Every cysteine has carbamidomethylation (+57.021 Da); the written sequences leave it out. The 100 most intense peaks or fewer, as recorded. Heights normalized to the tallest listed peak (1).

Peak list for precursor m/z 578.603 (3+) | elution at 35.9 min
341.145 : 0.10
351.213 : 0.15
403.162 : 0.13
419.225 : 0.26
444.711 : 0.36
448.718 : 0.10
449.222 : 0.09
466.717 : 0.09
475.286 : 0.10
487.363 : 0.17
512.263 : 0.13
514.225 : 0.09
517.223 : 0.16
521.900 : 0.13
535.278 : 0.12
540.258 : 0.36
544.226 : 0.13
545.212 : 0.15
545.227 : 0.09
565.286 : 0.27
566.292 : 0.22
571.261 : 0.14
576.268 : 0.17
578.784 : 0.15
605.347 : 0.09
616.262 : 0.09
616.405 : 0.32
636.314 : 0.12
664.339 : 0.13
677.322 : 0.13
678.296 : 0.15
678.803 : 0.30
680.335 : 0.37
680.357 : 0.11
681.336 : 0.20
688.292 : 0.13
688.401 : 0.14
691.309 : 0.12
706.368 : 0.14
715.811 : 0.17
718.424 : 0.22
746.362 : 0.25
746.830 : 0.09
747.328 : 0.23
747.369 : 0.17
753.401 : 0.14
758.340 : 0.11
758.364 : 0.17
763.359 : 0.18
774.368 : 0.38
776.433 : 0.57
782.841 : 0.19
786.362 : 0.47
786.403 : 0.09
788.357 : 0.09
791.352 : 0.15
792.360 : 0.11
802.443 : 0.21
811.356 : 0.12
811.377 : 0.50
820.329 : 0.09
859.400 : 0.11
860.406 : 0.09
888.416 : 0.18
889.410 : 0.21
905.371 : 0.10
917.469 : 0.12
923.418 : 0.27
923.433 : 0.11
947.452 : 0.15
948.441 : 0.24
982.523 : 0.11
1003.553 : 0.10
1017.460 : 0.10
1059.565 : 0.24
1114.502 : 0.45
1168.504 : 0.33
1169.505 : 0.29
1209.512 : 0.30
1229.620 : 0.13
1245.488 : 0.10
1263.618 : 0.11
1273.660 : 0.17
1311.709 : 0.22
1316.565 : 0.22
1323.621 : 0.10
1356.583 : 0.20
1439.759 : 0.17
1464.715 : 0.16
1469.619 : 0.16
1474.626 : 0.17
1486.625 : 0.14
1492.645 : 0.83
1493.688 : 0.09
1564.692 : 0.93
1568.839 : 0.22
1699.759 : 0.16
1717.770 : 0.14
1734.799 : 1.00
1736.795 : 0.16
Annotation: 419.225 = y4, 521.900 = y13^3, 678.296 = y11^2, 680.335 = y6, 681.336 = y6 13C, 746.830 = y12^2, 758.364 = a7, 786.362 = b7, 811.377 = y7, 923.418 = b8, 948.441 = y8, 1168.504 = b10, 1169.505 = b10 13C, 1469.619 = b13-17, 1474.626 = y12-18, 1486.625 = b13, 1492.645 = y12
Peptide candidates: {"GLAHFMEHMNFNGTK": "99%"}
Calculated monoisotopic mass: 1732.7814 Da
Bond coverage: 9 of 14
Observed mass: 1732.787 Da

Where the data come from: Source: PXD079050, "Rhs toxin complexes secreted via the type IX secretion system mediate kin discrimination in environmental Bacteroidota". The biological source of the sample is Chryseobacterium nematophagum. Sample conditions: material: culture supernatant (secreted proteins); time: overnight culture; extract: TCA precipitation. The proteins were cleaved with trypsin. Analysis was carried out on timsTOF HT.